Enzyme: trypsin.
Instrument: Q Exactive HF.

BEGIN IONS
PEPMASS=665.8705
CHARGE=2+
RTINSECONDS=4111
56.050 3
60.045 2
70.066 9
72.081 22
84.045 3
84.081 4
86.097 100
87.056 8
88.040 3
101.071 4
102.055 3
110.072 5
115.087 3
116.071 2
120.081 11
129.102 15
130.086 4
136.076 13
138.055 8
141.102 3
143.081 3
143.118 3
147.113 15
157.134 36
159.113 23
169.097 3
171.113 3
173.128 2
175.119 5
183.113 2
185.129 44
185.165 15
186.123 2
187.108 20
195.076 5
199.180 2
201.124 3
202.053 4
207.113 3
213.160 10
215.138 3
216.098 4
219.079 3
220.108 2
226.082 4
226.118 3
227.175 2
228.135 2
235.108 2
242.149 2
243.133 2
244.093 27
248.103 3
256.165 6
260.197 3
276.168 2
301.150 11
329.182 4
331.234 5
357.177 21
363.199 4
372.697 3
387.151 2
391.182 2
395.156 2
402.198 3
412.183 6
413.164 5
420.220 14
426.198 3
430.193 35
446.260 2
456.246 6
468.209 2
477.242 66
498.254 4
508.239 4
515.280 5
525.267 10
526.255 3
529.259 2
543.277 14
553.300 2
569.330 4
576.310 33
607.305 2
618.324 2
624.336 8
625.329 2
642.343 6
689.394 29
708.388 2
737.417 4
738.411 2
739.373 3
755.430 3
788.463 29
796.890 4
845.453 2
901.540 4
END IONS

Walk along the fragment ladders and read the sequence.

With a charge of 2+, the precursor at m/z 665.8705 amounts to 1329.726 Da as a neutral molecule.

y-ion ladder, read starting at the C-terminus, from H2O plus a proton (19.018):
y1 175.119: +156.101 = R
y2 276.168: +101.049 = T
y3 363.199: +87.031 = S
y4 420.220: +57.021 = G
y5 477.242: +57.022 = G
y6 576.310: +99.068 = V
y7 689.394: +113.084 = L/I
y8 788.463: +99.069 = V
y9 901.540: +113.077 = L/I
Delta mass, final y ion to intact peptide (MH+): 429.19 = an unread stretch

We read the b series from the N-terminus, starting from a proton (1.007):
b2 187.108: +186.101 = perhaps S + V (order unknown)
b3 301.150: +114.042 = N
b4 430.193: +129.043 = E
b5 543.277: +113.084 = L/I
b6 642.343: +99.066 = V
b7 755.430: +113.087 = L/I

So far the sequence reads {186.101}NELVLVGGSTR, with masses in place of the unread parts. Any L could be I.

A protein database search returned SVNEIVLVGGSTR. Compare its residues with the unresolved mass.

186.101 = SV (calculated 186.100)
The peptide's calculated mass is 1329.725 Da.

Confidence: secure
Fragment assignments:
175.119  y1
276.168  y2
363.199  y3
420.220  y4
477.242  y5
576.310  y6
689.394  y7
788.463  y8
901.540  y9
187.108  b2
301.150  b3
430.193  b4
543.277  b5
642.343  b6
755.430  b7
169.097  b2-H2O
412.183  b4-H2O
413.164  b4-NH3
525.267  b5-H2O
526.255  b5-NH3
624.336  b6-H2O
737.417  b7-H2O
60.045  a1
159.113  a2
402.198  a4
515.280  a5
185.165  int IV-CO
213.160  int IV
215.138  int EI-CO
216.098  int NE-CO
226.082  int NE-H2O
243.133  int EI
244.093  int NE
357.177  int NEI
456.246  int VNEI
72.081  Imm-V
84.045  Imm-E-H2O
86.097  Imm-L/I
87.056  Imm-N
102.055  Imm-E